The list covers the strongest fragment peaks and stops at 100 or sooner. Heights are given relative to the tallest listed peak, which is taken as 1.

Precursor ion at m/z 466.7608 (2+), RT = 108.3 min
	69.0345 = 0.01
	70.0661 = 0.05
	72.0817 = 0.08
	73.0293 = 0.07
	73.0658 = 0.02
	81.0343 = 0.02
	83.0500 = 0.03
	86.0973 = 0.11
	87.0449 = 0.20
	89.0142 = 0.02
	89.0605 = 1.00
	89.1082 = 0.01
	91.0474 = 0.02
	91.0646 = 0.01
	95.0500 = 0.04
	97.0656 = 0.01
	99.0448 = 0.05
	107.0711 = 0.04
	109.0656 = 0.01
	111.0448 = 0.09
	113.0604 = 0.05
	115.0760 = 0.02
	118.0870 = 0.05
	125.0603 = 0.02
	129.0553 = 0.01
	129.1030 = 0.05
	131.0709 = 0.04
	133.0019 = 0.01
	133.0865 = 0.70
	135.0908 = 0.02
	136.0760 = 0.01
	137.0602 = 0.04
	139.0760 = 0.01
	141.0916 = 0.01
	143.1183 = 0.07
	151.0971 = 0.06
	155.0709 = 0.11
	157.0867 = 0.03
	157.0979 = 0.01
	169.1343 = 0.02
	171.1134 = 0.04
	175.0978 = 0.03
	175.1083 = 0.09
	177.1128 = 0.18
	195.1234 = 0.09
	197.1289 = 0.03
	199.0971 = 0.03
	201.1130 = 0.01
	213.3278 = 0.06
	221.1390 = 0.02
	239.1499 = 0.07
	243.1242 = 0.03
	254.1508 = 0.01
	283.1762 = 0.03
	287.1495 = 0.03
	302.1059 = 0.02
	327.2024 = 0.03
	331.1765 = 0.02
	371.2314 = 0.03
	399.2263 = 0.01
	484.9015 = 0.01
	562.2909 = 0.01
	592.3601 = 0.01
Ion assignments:
118.0870 y1 +V
175.1083 y2 +G
371.2314 y4 +PV
171.1134 b2 +GL
399.2263 b4 +LD
562.2909 b5 +Y
157.0979 y2-H2O
143.1183 a2
70.0661 Imm-P
72.0817 Imm-V
86.0973 Imm-L/I
136.0760 Imm-Y
Assignment: GLLDYPVGV
How sure: highly likely, 90%
Molecular formula: C44H69N9O13; Calculated monoisotopic mass: 931.5015 Da; Explained intensity: 14%; Bond coverage: 5 of 8; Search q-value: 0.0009; Protein match: Storkhead-box protein 1 (STOX1, Q6ZVD7); Organism: Homo sapiens; Observed mass: 931.507 Da; Residues whose order the peaks leave open: G1-L2, L3-D4, P6-V7

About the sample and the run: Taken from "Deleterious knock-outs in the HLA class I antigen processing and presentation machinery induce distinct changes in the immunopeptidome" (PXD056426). Sample species: Homo sapiens. Digestion protocol: none (no protease). Instrument: Q Exactive HF, HCD.